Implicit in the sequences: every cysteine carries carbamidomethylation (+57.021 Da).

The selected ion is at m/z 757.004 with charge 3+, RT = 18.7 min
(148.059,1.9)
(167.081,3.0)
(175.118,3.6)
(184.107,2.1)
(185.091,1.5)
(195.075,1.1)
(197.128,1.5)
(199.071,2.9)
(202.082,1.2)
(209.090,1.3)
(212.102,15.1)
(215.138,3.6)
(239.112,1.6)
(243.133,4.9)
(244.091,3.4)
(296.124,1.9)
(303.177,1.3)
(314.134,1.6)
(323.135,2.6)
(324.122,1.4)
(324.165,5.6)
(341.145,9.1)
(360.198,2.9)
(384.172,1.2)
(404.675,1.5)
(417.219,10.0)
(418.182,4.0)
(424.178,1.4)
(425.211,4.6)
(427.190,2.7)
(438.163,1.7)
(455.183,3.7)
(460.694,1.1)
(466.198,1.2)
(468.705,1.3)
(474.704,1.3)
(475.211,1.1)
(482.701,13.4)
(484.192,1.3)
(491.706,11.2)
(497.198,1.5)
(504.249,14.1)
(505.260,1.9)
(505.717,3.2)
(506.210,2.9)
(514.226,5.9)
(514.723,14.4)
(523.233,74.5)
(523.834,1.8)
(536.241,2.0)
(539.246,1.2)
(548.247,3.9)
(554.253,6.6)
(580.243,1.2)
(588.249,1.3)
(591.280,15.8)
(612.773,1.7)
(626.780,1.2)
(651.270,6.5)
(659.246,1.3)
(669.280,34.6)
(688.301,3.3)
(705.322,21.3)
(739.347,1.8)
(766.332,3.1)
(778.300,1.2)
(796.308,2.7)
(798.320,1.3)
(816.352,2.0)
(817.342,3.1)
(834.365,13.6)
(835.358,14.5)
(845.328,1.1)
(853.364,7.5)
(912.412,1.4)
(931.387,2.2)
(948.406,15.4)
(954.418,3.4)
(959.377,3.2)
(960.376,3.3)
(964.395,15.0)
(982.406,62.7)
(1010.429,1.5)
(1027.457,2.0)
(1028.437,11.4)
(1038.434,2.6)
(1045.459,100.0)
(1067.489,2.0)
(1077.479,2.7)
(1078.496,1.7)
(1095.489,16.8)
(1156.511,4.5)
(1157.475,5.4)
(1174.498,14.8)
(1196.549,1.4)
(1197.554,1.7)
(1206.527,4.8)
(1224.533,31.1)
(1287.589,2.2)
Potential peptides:
* SVHTEDPSEIEPNENSSGGGAR	99%
Modifications: none | Elemental formula: C90H141N29O40 | Bond coverage: 18 of 21 | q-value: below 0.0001 | Source protein: Probable U2 small nuclear ribonucleoprotein A' (mog-2, Q9BLB6) | Protein's organism: Caenorhabditis elegans | Neutral mass: 2267.990 Da | Order not shown by the fragments: S1-H3, G20-A21
Peak labels: internal PS-18 at 167.081, y1 at 175.118, internal PN-28 at 184.107, internal PS at 185.091, internal NS at 202.082, internal PN at 212.102, internal EI-28 at 215.138, internal HT at 239.112, internal EI at 243.133, internal NE at 244.091, internal PSE-18 at 296.124, y3 at 303.177, internal PSE at 314.134, internal EPN-18 at 323.135, b3 at 324.165, internal EPN at 341.145, y4 at 360.198, y5 at 417.219, b8-18^2 at 418.182, b4 at 425.211, b8^2 at 427.190, internal PNEN at 455.183, y10-17^2 at 466.198, y10^2 at 474.704, b9-18^2 at 482.701, b9^2 at 491.706, y6 at 504.249, y11-18^2 at 514.226, y11-17^2 at 514.723, y11^2 at 523.233, b5-18 at 536.241, b10-18^2 at 539.246, b10^2 at 548.247, b5 at 554.253, y7 at 591.280, b11^2 at 612.773, b6-18 at 651.270, b6 at 669.280, y8-17 at 688.301, y8 at 705.322, b7 at 766.332, y9-18 at 816.352, y9-17 at 817.342, y9 at 834.365, b8-18 at 835.358, b8 at 853.364, y10-17 at 931.387, y10 at 948.406, b9-18 at 964.395, b9 at 982.406, y11-18 at 1027.457, y11-17 at 1028.437, y11 at 1045.459, a10 at 1067.489, b10-18 at 1077.479, b10 at 1095.489, y12-17 at 1157.475, y12 at 1174.498, b11-18 at 1206.527, b11 at 1224.533, y13 at 1287.589

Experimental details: The sample was sourced from Caenorhabditis elegans. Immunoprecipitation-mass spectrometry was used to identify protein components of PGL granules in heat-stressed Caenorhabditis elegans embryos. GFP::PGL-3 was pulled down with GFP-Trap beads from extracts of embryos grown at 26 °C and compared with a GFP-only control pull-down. Experimental condition: material: embryos; treatment: heat stress (26 °C); extract: GFP-Trap immunoprecipitation. Proteins were cut into peptides with trypsin. MS2 spectra: HCD, acquired on Orbitrap Exploris 480.